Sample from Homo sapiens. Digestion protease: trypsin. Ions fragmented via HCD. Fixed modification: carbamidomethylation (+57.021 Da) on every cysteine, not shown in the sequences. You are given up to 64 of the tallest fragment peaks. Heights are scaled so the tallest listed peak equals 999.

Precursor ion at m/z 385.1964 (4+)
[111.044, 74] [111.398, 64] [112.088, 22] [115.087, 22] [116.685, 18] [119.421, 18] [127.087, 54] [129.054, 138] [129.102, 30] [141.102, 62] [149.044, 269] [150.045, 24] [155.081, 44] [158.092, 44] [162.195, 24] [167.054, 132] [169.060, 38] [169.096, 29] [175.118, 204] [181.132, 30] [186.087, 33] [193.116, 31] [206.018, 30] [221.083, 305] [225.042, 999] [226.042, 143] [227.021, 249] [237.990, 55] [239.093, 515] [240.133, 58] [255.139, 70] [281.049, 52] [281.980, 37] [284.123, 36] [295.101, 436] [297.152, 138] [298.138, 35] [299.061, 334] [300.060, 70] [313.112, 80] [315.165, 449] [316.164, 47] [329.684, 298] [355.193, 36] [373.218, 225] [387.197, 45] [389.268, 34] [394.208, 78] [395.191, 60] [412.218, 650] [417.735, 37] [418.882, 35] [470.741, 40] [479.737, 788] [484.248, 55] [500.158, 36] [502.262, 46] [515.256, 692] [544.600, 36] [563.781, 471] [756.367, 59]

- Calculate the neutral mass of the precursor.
  Neutral mass: 1536.756 Da; formula: (m/z − 1.00728) × 4.

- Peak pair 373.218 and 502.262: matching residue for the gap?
  Between the peaks lies a gap of 129.044, matching glutamate (E), for which the residue mass is 129.043.

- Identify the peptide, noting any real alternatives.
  {"KEGPPAGQDREPTR": 0.99}

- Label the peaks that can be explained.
  * 112.088 = immonium R-NH3
* 127.087 = GP-CO internal
* 141.102 = PA-CO internal
* 155.081 = GP internal
* 158.092 = y1-NH3
* 169.096 = PA internal
* 175.118 = y1
* 186.087 = GQ internal
* 240.133 = b2-H2O
* 255.139 = b5++
* 284.123 = EGP internal
* 297.152 = b3-H2O
* 298.138 = b3-NH3
* 315.165 = b3
* 329.684 = y5++
* 373.218 = y3
* 387.197 = y6++
* 394.208 = b4-H2O
* 395.191 = b4-NH3
* 412.218 = b4
* 479.737 = y8++
* 484.248 = y4-H2O
* 502.262 = y4
* 515.256 = y9++
* 563.781 = y10++
* 756.367 = y6-NH3

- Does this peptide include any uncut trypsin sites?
  2 in total, after K1 and R10.

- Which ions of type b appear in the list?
  b3, b4 and b5.